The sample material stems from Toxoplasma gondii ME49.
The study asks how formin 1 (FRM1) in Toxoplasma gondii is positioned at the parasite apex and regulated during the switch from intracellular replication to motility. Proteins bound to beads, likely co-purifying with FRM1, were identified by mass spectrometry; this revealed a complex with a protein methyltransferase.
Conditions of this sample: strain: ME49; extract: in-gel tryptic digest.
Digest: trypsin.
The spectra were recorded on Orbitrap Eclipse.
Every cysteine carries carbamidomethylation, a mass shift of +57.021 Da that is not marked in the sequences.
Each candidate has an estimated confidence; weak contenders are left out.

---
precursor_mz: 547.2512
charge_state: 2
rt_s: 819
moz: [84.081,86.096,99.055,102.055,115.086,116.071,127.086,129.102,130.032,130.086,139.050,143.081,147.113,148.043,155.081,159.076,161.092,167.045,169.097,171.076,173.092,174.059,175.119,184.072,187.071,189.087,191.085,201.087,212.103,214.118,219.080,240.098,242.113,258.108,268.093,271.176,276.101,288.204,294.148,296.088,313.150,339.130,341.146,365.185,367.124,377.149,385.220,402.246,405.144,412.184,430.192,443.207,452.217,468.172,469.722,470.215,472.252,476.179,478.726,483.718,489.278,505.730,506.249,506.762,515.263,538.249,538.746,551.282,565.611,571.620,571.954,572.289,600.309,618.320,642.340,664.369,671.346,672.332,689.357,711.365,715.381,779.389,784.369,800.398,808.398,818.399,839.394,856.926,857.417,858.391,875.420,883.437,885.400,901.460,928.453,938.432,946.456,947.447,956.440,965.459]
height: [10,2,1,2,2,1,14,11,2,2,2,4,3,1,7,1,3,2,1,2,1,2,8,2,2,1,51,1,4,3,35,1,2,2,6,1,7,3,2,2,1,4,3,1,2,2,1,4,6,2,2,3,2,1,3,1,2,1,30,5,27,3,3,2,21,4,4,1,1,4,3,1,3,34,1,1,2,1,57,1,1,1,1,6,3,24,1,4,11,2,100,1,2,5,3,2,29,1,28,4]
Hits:
* M[Oxidation]AGEAESNLR: almost certain
Modifications: oxidation on M1
Calculated monoisotopic mass: 1092.4870 Da
Error: +0.8 ppm
Backbone bonds with an ion: 9 of 9
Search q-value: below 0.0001
Source protein: Cell division protein CDC48CY (CDC48CY, A0A125YX45)
Position in protein: 284-293
Precursor neutral mass: 1092.488 Da
Explained peaks: {"875.42": "y8", "689.36": "y6", "191.09": "a2", "219.08": "b2", "618.32": "y5", "946.46": "y9", "489.28": "y4", "818.40": "y7", "857.42": "y8-H2O", "175.12": "y1", "155.08": "b2-CH4SO", "276.10": "b3", "405.14": "b4", "538.75": "p-H2O++ iso1", "538.25": "p-H2O++", "212.10": "b3-CH4SO", "402.25": "y3", "341.15": "b4-CH4SO", "600.31": "y5-H2O", "288.20": "y2", "928.45": "y9-H2O", "258.11": "int. AGE", "187.07": "int. GE", "377.15": "a4", "86.10": "imm L/I", "858.39": "y8-NH3", "472.25": "y4-NH3", "671.35": "y6-H2O", "412.18": "b5-CH4SO", "102.06": "imm E", "159.08": "int. GE-CO", "672.33": "y6-NH3", "385.22": "y3-NH3", "476.18": "b5", "201.09": "int. EA", "240.10": "int. AGE-H2O", "173.09": "int. EA-CO", "271.18": "y2-NH3"}
Further peaks fit a co-eluting peptide: KGEDIVSAM[Oxidation]K, 2+, precursor 547.28. Ions: y1 147.11, y2 294.15, y3 365.19, b4 430.19, y4 452.22, y5 551.28, y6 664.37, b9 947.45, y9 965.46